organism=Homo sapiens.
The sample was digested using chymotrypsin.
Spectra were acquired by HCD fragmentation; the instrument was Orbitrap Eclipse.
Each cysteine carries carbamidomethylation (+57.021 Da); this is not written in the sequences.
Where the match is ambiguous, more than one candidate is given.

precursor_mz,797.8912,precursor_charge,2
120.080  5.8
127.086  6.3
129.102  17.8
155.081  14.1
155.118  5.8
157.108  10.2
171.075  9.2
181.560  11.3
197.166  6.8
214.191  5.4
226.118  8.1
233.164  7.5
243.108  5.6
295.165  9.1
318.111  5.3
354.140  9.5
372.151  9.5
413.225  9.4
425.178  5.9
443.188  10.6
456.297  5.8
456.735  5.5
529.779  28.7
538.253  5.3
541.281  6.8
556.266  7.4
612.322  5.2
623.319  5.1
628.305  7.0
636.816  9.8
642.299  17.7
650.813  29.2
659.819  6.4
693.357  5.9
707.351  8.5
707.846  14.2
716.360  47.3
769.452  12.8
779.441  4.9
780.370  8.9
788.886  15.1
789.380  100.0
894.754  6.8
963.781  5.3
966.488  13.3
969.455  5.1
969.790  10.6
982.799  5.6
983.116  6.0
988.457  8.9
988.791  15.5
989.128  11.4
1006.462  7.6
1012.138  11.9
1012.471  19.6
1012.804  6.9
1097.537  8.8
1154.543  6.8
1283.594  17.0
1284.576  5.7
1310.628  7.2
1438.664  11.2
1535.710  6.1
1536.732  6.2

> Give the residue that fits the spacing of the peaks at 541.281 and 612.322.
The residue mass of alanine (A) is 71.037, which matches the gap of 71.041.

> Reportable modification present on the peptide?
Modifications to report: none.

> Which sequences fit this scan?
RQQQAGRSAMGELY
Confidence: secure, 99%
Could also be: -

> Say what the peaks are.
295.165 is y2+ | 1310.628 is y12+ | 1438.664 is y13+ | 413.225 is b3+ | 541.281 is b4+ | 612.322 is b5+ | 456.735 is b8++ | 650.813 is b12++ | 707.351 is b13++ | 966.488 is b9-NH3+ | 1097.537 is b10-NH3+ | 1154.543 is b11-NH3+ | 1283.594 is b12-NH3+ | 642.299 is b12-NH3++ | 788.886 is prec-H2O++ | 789.380 is prec-NH3++ | 318.111 is MGE internal | 707.846 is b13++ isotope

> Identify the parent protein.
Neurofilament heavy polypeptide (NEFH, P12036), residues 133 to 146.